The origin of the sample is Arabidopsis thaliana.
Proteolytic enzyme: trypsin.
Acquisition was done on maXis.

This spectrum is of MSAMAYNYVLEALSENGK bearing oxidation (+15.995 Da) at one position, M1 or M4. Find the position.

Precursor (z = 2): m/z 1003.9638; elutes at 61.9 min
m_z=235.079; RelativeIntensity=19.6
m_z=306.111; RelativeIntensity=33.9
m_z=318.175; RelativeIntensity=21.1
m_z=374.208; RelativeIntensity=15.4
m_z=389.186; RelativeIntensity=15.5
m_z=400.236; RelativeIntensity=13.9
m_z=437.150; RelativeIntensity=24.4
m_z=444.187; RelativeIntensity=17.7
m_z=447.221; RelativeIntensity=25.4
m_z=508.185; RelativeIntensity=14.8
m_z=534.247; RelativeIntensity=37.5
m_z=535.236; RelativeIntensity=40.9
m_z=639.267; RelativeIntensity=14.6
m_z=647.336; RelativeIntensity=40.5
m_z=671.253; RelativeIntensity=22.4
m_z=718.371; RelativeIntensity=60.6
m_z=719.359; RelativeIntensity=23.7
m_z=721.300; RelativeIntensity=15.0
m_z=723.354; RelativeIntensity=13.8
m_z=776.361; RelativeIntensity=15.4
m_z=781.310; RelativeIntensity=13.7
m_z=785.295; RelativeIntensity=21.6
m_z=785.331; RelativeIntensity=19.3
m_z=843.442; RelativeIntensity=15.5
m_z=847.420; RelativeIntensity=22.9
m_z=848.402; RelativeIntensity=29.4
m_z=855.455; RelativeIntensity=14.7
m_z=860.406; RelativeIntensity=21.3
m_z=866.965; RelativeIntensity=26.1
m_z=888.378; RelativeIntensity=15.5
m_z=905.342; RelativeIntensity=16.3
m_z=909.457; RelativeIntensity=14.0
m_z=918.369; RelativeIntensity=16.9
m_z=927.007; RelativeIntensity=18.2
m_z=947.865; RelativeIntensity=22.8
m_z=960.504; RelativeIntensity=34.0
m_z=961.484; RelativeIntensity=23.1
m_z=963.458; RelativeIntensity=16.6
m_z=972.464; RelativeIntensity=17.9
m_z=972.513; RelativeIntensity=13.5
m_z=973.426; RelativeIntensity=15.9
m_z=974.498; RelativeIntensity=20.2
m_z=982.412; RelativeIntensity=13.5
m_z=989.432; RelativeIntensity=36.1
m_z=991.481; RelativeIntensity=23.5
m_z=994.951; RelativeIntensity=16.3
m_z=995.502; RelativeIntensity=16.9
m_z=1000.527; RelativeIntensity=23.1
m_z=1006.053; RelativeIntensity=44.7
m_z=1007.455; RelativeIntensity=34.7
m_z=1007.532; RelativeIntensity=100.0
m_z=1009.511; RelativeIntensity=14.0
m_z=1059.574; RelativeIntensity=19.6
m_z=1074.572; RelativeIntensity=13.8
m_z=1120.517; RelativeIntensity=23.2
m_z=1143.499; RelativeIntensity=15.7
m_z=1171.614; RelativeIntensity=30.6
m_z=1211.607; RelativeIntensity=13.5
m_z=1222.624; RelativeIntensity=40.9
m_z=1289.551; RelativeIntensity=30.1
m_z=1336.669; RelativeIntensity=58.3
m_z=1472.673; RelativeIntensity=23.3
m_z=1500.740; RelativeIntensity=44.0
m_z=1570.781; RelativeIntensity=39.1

Site = M1; peptide = M(+15.99)SAMAYNYVLEALSENGK. Looking at b2 at 235.079 and b3 at 306.111, the match is with M1, not with M4.

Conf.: 90%
Not ruled out: MSAM(+15.99)AYNYVLEALSENGK (prob. 5%)
Matched peaks, assuming the first: 318.18 y3, 447.22 y4, 534.25 y5, 647.34 y6, 718.37 y7, 847.42 y8, 960.50 y9, 1059.57 y10, 1222.62 y11, 1336.67 y12, 1570.78 y14, 235.08 b2, 306.11 b3, 437.15 b4, 508.19 b5, 671.25 b6, 785.30 b7, 1289.55 b11, 444.19 b5-CH4SO, 721.30 b7-CH4SO, 1143.50 b10-NH3, 994.95 precursor-H2O 2+